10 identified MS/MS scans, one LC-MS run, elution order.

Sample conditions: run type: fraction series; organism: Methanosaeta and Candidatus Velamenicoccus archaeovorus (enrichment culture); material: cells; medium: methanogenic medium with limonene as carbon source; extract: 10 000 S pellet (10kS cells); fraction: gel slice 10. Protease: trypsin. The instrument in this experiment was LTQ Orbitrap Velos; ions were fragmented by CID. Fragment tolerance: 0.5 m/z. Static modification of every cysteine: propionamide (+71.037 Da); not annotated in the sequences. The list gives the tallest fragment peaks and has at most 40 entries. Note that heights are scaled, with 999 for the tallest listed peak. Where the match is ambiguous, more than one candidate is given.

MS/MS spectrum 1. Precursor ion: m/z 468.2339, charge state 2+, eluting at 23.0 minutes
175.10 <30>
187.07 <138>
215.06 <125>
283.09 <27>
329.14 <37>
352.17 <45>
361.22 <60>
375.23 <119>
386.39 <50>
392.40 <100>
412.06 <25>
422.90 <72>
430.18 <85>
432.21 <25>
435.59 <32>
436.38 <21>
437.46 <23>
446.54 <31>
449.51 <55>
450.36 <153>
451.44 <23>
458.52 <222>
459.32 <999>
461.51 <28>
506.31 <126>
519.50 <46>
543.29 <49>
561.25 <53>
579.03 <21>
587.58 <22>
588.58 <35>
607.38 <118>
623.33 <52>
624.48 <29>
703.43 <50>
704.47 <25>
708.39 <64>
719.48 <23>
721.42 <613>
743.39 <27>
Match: DVNTMTVR
Estimated confidence: 0.99
PTMs: none | Chemical formula: C37H66N12O14S | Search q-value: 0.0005
What each peak is:
* 175.10 = y1
* 187.07 = a2
* 215.06 = b2
* 329.14 = b3
* 361.22 = y6++
* 375.23 = y3
* 430.18 = b4
* 459.32 = p-H2O++
* 506.31 = y4
* 543.29 = b5-H2O
* 561.25 = b5
* 607.38 = y5
* 703.43 = y6-H2O
* 704.47 = y6-H2O iso1
* 721.42 = y6
* 743.39 = b7-H2O

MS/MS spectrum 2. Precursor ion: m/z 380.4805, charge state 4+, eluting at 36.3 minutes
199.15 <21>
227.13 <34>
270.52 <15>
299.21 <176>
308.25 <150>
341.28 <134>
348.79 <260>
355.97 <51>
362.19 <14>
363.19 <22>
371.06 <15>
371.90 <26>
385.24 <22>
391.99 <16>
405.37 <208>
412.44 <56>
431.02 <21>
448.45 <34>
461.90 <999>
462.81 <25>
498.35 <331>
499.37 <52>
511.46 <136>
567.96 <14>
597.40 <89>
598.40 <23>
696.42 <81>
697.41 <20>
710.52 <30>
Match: RVEIVILPSHVEK
Estimated confidence: 0.90
PTMs: none | Chemical formula: C69H119N19O19 | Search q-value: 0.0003
What each peak is:
* 299.21 = b5++
* 308.25 = y8+++
* 341.28 = y9+++
* 348.79 = y6++
* 355.97 = b6++
* 385.24 = b3
* 405.37 = y7++
* 412.44 = b7++
* 461.90 = y8++
* 498.35 = b4
* 499.37 = b4 iso1
* 511.46 = y9++
* 597.40 = b5
* 598.40 = b5 iso1
* 696.42 = y6
* 697.41 = y6 iso1
* 710.52 = b6

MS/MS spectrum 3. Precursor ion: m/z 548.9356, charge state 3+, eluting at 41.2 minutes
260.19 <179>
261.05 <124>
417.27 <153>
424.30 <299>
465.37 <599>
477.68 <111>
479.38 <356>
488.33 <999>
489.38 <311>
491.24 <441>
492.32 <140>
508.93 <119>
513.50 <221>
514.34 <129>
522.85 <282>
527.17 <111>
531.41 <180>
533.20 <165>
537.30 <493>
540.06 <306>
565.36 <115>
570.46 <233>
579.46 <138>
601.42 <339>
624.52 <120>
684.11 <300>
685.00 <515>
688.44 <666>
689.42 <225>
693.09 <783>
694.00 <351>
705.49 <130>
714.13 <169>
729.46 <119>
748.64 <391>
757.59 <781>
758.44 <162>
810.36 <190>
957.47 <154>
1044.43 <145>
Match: MEEKEYFSIAQAAK
Estimated confidence: 0.99
PTMs: none | Chemical formula: C73H113N17O24S | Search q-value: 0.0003
What each peak is:
* 417.27 = y4
* 479.38 = b7++
* 488.33 = y5
* 489.38 = y5 iso1
* 522.85 = b8++
* 570.46 = b9-H2O++
* 579.46 = b9++
* 601.42 = y6
* 688.44 = y7
* 689.42 = y7 iso1
* 693.09 = y12++
* 705.49 = b12-H2O++
* 757.59 = y13++
* 810.36 = b6
* 957.47 = b7
* 1044.43 = b8

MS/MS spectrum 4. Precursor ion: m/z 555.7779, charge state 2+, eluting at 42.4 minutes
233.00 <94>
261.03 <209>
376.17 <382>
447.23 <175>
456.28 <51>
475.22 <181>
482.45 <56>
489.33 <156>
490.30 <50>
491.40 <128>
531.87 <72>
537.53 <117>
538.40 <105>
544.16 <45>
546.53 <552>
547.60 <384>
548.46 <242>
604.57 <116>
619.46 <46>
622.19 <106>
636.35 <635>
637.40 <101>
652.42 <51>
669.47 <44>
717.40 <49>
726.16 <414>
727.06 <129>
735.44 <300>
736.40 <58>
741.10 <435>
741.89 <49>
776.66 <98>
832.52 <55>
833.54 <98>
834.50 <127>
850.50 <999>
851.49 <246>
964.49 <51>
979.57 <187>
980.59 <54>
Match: MEDVFLTQK
Estimated confidence: 0.99
PTMs: none | Chemical formula: C49H79N11O16S | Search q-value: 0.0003
What each peak is:
* 233.00 = a2
* 261.03 = b2
* 376.17 = b3 or y3
* 447.23 = a4
* 475.22 = b4
* 489.33 = y4
* 546.53 = p-H2O++
* 619.46 = y5-NH3
* 622.19 = b5
* 636.35 = y5
* 637.40 = y5 iso1
* 735.44 = y6
* 736.40 = y6 iso1
* 832.52 = y7-H2O
* 833.54 = y7-NH3
* 850.50 = y7
* 851.49 = y7 iso1
* 964.49 = b8
* 979.57 = y8
* 980.59 = y8 iso1

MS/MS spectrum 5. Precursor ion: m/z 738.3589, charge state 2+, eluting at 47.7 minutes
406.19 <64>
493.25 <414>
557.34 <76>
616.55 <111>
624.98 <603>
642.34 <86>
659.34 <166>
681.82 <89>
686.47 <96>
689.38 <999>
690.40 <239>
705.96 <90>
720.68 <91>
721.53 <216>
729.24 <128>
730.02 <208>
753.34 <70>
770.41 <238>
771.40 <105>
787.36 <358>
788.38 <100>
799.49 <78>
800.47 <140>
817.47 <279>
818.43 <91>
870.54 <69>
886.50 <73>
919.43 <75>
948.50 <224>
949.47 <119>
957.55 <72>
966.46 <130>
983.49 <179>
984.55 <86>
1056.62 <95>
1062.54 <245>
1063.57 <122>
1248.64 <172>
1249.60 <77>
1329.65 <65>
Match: INWNMQPVSMQK
Estimated confidence: 0.99
PTMs: none | Chemical formula: C64H102N18O18S2 | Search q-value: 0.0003
What each peak is:
* 406.19 = y3
* 493.25 = y4
* 624.98 = y10++
* 642.34 = b5-NH3
* 659.34 = b5
* 681.82 = y11++
* 689.38 = y6
* 690.40 = y6 iso1
* 729.24 = p-H2O++
* 770.41 = b6-NH3
* 771.40 = b6-NH3 iso1
* 787.36 = b6
* 788.38 = b6 iso1
* 799.49 = y7-H2O
* 800.47 = y7-NH3
* 817.47 = y7
* 818.43 = y7 iso1
* 948.50 = y8
* 949.47 = y8 iso1
* 966.46 = b8-NH3
* 983.49 = b8
* 984.55 = b8 iso1
* 1062.54 = y9
* 1063.57 = y9 iso1
* 1248.64 = y10
* 1249.60 = y10 iso1
* 1329.65 = b11

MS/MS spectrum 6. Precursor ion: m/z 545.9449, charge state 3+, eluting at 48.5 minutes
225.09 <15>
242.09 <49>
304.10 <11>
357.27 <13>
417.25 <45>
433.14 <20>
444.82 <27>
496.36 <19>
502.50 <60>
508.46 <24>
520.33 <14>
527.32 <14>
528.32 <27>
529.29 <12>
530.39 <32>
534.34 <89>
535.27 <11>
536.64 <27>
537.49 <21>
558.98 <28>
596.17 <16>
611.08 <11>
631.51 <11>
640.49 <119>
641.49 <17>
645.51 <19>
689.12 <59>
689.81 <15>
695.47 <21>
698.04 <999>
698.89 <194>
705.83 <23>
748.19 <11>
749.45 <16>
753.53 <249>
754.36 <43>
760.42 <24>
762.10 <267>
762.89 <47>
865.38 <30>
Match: IQDYLDKDDLLER
Estimated confidence: 0.99
PTMs: none | Chemical formula: C71H114N18O26 | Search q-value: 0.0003
What each peak is:
* 242.09 = b2
* 417.25 = y3
* 444.82 = y7++
* 530.39 = y4
* 558.98 = y9++
* 640.49 = y10++
* 698.04 = y11++
* 760.42 = y6
* 762.10 = y12++

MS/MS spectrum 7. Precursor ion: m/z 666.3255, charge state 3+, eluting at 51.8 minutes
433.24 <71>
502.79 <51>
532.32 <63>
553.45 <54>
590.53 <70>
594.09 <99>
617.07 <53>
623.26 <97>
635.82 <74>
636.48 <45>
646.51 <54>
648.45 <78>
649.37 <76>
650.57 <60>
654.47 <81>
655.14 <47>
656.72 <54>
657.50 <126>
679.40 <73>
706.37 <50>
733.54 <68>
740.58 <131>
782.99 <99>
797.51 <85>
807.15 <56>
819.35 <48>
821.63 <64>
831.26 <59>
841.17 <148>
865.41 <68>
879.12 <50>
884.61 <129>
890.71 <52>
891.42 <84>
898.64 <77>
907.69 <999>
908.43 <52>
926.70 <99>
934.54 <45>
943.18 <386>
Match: VVTM[+15.9949]SEDILQGEFVNGSR
Estimated confidence: 0.90
PTMs: oxidation on M4 | Chemical formula: C84H137N23O31S | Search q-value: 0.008
What each peak is:
* 433.24 = y4
* 502.79 = b9++
* 532.32 = y5
* 679.40 = y6
* 782.99 = b14++
* 865.41 = y8
* 891.42 = b8

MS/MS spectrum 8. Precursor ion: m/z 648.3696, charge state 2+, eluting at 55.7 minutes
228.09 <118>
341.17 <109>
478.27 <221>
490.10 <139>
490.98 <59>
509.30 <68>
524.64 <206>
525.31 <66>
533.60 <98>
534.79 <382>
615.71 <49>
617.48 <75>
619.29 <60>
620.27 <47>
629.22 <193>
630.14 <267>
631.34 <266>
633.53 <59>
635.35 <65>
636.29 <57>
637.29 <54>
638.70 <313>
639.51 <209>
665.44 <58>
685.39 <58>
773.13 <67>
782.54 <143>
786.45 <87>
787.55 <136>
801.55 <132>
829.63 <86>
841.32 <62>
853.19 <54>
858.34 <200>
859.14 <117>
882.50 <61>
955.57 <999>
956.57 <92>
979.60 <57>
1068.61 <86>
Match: LNLPAGVDVEIR
Estimated confidence: 0.90
PTMs: none | Chemical formula: C57H98N16O18 | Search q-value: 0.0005
What each peak is:
* 228.09 = b2
* 341.17 = b3
* 478.27 = y9++
* 509.30 = b5
* 534.79 = y10++
* 631.34 = y5
* 665.44 = b7
* 787.55 = y7
* 858.34 = y8
* 955.57 = y9
* 956.57 = y9 iso1
* 1068.61 = y10

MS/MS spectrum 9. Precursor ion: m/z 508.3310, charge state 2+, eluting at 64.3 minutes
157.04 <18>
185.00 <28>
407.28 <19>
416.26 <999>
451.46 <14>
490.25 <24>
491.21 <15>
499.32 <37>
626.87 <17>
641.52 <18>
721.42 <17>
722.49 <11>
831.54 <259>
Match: AIPTLIIFK
Estimated confidence: 0.90
PTMs: none | Chemical formula: C51H86N10O11 | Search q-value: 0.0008
What each peak is:
* 185.00 = b2
* 407.28 = y3
* 416.26 = y7++
* 499.32 = p-H2O++
* 831.54 = y7

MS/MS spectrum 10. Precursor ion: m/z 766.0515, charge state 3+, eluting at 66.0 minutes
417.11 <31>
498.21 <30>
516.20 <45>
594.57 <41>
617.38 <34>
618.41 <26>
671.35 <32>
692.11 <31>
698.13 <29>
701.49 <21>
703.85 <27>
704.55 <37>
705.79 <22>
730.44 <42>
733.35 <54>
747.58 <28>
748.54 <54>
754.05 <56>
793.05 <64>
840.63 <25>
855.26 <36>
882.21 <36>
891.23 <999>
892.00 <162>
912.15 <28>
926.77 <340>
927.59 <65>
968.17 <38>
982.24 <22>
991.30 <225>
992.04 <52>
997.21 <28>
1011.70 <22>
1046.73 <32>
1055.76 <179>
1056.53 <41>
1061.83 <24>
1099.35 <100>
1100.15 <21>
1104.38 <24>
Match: VSEEAPVCEVAHIMLTQNVR
Estimated confidence: 0.99
PTMs: only the fixed ones | Chemical formula: C97H162N28O32S2 | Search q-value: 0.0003
What each peak is:
* 617.38 = y5
* 730.44 = y6
* 793.05 = y13++
* 840.63 = b15++
* 891.23 = y15++ or b16++
* 926.77 = y16++
* 991.30 = y17++
* 1055.76 = y18++
* 1099.35 = y19++